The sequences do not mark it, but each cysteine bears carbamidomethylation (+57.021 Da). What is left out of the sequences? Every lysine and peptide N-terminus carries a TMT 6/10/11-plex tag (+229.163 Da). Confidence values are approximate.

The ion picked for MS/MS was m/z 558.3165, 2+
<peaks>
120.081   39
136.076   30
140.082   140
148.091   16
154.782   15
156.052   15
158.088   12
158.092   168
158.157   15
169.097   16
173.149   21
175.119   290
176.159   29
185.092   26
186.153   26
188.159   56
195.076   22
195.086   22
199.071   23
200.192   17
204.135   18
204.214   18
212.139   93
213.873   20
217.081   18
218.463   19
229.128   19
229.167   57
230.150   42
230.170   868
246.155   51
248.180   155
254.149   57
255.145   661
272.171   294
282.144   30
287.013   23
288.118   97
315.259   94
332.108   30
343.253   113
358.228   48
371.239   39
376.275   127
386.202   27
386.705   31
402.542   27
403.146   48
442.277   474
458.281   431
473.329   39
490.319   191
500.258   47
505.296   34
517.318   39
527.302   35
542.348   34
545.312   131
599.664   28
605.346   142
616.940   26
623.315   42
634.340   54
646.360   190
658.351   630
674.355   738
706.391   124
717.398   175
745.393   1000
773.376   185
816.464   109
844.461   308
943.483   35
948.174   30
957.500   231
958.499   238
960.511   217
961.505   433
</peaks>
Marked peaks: 175.119: y1 +R; 272.171: y2 +P; 371.239: y3 +V; 442.277: y4 +A; 658.351: y6 +SE; 773.376: y7 +D; 343.253: b1 +L; 458.281: b2 +D; 545.312: b3 +S; 674.355: b4 +E; 745.393: b5 +A; 844.461: b6 +V; 158.092: y1-NH3; 255.145: y2-NH3; 527.302: b3-H2O; 315.259: a1; 517.318: a3; 646.360: a4; 717.398: a5; 816.464: a6; 199.071: int(SE-H2O); 217.081: int(SE); 288.118: int(SEA); 332.108: int(DSE); 403.146: int(DSEA); 230.170: tag ion
Proposed sequence: LDSEAVPR
Conf.: 99%
Competing matches: none found
Modified residues: only the fixed ones
Mass error: -0.1 ppm
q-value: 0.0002
From protein: GEM-interacting protein (GMIP, Q9P107)
Taxon: Homo sapiens
Neutral mass: 1114.618 Da
Order taken from the database: none

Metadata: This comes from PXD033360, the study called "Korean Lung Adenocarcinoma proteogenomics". organism=Homo sapiens. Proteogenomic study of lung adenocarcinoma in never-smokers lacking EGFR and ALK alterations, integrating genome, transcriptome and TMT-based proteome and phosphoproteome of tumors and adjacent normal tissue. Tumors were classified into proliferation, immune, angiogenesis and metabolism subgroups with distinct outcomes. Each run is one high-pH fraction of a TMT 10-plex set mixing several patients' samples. Sample conditions: material: lung tissue; clinical group: never-smoker lung adenocarcinoma without EGFR or ALK alteration; extract: tryptic peptides, high-pH reversed-phase fraction, global proteome; fraction: 1. The protease used was trypsin. For these measurements the instrument was Q Exactive and fragmentation was done by HCD.